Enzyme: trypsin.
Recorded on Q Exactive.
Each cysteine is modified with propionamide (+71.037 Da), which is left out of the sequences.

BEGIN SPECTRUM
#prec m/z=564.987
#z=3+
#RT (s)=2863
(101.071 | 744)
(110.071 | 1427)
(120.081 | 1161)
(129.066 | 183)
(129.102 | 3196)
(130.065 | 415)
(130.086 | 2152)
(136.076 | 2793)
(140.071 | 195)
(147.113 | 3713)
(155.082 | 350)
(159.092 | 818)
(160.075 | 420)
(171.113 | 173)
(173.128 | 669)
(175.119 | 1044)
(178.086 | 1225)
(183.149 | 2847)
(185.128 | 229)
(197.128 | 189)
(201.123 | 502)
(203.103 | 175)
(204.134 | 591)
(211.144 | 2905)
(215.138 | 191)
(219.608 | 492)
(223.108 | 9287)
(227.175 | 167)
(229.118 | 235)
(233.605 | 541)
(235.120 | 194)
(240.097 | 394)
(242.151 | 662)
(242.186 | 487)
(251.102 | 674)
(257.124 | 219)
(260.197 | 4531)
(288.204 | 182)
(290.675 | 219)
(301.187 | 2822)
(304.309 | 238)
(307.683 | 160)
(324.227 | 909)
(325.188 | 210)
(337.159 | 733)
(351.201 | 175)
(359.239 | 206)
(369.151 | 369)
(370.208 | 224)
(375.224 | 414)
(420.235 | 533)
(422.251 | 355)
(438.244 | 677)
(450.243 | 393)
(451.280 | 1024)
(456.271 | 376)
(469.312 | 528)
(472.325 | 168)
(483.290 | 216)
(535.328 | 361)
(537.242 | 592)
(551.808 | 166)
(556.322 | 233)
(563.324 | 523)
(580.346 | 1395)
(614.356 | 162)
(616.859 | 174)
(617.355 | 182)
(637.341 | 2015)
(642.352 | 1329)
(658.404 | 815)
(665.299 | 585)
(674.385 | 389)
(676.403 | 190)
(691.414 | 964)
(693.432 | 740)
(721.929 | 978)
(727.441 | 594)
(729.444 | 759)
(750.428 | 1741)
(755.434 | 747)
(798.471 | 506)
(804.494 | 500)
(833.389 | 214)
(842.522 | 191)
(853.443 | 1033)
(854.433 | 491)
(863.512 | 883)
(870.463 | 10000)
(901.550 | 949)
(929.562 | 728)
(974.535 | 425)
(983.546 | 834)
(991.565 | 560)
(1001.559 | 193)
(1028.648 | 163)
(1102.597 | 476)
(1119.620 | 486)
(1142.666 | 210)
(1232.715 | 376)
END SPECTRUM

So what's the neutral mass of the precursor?
Take the m/z, subtract 1.00728, multiply what remains by 3, and you get 1691.939 Da.

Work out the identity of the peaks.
{"a2": 223.11, "y1": 147.11, "y1-H2O": 129.10, "y3": 301.19, "immonium Y": 136.08, "y1-NH3": 130.09, "y6": 637.34, "y7": 750.43, "immonium H": 110.07, "internal PLLQQ": 580.35, "y13++": 721.93, "internal PLL": 324.23, "y8": 863.51, "immonium Q": 101.07, "internal PLLQQL": 693.43, "internal AQH": 337.16, "y4": 438.24, "b2": 251.10, "y2": 204.13, "y9": 991.57, "y4-H2O": 420.24, "y10": 1119.62, "y10-NH3": 1102.60, "y9-NH3": 974.54, "internal LAQH": 450.24, "y11": 1232.72, "b5-H2O": 556.32, "internal LQQ": 370.21, "internal LLQQ": 483.29, "y11++ isotope": 617.36, "y11++": 616.86, "y10-NH3++": 551.81}

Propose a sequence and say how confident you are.
SYPLLQQLLAQHPGK, secure, 99%

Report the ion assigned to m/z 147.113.
Ion: y1. m/z: 147.113. Corresponds to the last residue (K), charge 1+.

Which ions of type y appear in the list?
y1, y2, y3, y4, y6, y7, y8, y9, y10, y11 and y13.

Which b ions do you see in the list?
b2.